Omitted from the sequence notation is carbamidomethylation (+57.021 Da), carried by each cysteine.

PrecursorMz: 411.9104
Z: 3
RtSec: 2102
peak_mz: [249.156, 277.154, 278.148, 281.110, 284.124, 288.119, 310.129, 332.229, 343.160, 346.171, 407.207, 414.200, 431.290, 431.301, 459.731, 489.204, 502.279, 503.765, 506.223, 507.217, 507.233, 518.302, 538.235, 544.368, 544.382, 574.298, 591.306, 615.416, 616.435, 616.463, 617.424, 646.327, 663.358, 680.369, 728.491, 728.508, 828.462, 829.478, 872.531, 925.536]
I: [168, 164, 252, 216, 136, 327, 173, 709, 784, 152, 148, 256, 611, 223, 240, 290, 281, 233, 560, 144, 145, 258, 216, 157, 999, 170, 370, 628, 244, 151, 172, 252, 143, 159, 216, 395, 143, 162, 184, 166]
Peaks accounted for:
249.156: a2
277.154: b2
332.229: y3
343.160: int(IND)
414.200: int(NDLA)
431.301: y4
489.204: b4-NH3
506.223: b4
544.382: y5
615.416: y6
728.508: y7
Peptide: YINDLAIVGKK [0.99]
Calculated mass: 1232.7129 Da
Precursor error: -2.8 ppm
Explained intensity: 45%
Bonds covered: 6 of 10
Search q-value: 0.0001

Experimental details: This sample is of Candidatus Lokiarchaeum ossiferum origin. The protein sample was treated with trypsin for digestion. Instrument for these spectra: timsTOF HT.